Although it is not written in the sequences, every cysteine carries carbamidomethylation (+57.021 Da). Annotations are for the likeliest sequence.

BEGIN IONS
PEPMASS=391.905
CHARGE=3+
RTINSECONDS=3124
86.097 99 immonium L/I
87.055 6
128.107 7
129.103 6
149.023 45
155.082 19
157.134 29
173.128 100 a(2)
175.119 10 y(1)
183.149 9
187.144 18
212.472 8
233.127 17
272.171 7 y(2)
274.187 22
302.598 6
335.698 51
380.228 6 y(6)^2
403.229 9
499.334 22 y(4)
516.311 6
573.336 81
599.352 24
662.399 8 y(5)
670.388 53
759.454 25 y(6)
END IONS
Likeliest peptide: SILTPYKVPR, very high
Mods: none
Explained intensity: 40%
Bonds covered: 5 of 9
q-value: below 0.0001
Neutral mass: 1172.693 Da
Stretches of unproven order: S1-T4, K7-V8

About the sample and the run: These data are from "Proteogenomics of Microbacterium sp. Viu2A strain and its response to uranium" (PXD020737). The sample originates from Microbacterium sp. Recorded for this sample: strain: Viu2A. Peptides were produced with trypsin as the protease. The instrument used was Q Exactive HF.